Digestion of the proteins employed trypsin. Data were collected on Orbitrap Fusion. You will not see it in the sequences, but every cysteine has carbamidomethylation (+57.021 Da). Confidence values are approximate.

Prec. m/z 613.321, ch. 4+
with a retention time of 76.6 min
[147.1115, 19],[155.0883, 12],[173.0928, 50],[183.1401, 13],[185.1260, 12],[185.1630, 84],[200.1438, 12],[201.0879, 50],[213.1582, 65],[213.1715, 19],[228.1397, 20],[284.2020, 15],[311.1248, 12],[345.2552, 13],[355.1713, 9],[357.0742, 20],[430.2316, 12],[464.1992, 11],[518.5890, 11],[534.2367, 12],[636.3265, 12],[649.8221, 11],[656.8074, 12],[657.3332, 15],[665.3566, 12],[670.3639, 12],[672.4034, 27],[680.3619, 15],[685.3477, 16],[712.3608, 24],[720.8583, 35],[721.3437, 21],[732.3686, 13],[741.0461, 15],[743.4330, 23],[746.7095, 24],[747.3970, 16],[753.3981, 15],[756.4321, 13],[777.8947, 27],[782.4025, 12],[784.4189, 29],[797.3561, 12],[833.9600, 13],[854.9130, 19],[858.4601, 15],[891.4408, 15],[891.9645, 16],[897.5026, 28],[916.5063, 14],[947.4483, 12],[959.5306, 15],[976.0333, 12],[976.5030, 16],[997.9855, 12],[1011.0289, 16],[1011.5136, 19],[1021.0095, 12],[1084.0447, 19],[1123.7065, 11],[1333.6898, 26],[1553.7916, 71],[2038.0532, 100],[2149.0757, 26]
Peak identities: none made
Top hit: no confident match
Observed mass: 2449.255 Da